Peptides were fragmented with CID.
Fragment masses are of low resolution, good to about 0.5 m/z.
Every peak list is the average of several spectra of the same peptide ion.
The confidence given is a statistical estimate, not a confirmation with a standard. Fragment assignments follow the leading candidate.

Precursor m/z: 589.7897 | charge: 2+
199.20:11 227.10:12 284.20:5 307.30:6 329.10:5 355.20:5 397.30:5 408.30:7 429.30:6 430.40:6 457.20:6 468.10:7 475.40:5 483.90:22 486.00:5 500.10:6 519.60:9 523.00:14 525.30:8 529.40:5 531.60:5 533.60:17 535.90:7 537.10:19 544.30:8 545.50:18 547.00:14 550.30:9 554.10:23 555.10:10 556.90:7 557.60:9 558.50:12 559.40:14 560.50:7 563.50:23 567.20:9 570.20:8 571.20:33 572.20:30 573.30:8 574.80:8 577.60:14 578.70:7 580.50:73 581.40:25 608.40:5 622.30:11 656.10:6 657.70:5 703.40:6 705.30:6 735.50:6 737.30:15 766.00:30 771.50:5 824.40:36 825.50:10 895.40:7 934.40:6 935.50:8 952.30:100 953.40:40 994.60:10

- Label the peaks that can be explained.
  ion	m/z
y2	307.30
y3	408.30
y4	523.00
y5	622.30
y6	737.30
y7	824.40
y8	895.40
y9	952.30
b2	227.10
b3	284.20
b4	355.20
b8	771.50
y9-H2O	934.40
a2	199.20
precursor-H2O++	580.50
y7 isotope	825.50
y9 isotope	953.40

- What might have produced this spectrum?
  LLGASDVDTC(cam)K
Posterior probability: 99%

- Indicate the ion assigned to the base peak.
  Peak m/z 952.30 -> y9: the last 9 residues (GASDVDTCK), charge 1+.

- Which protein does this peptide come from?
  Uncharacterized helicase C15C4.05 (SPBC15C4.05, O60114), residues 1229 to 1239.

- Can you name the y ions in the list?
  y2, y3, y4, y5, y6, y7, y8 and y9.

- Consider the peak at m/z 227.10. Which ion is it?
  For m/z 227.10, the assignment is b2: the first 2 residues (LL), charge 1+.